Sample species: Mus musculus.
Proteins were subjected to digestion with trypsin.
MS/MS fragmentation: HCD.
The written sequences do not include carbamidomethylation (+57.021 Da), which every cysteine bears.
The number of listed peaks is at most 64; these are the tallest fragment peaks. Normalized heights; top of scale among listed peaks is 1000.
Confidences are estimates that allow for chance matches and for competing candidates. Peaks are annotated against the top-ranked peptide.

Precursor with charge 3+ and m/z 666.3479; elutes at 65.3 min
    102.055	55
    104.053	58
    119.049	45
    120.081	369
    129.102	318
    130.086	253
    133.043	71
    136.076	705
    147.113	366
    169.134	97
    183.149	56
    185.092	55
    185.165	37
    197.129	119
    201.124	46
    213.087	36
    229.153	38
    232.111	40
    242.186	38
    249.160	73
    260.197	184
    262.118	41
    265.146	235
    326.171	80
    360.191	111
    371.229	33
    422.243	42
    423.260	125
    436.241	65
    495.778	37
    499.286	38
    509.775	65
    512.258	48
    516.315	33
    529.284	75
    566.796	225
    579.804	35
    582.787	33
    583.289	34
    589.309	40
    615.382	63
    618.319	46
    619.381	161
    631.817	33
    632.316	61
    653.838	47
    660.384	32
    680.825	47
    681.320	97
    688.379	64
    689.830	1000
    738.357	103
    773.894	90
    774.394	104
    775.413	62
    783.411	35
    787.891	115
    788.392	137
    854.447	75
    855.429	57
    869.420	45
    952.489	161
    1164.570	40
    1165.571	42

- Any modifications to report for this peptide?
  No modification to report.

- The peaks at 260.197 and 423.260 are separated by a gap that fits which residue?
  Observed difference: 163.063. Matching residue: tyrosine (Y). Residue mass: 163.063.

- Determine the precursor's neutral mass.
  From (m/z − 1.00728) × 3 we get 1996.022 Da.

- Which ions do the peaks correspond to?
  147.113 y1
260.197 y2
423.260 y3
619.381 y5
529.284 b4
265.146 b4^2
436.241 b8^2
509.775 b9^2
566.796 b10^2
632.316 b11^2
689.830 b12^2
738.357 b13^2
787.891 b14^2
869.420 b15^2
129.102 y1-H2O
130.086 y1-NH3
242.186 y2-H2O
512.258 b4-NH3
783.411 b7-NH3
854.447 b8-NH3
680.825 b12-H2O^2
681.320 b12-NH3^2
169.134 int(PV-CO)
185.092 int(DP-CO)
197.129 int(PV)
213.087 int(DP)
262.118 int(FN)
360.191 int(PVY)
104.053 imm M
120.081 imm F
136.076 imm Y
788.392 b14^2+i

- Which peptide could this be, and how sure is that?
  #1 RRTDLTGAFNMDPVYLK 99%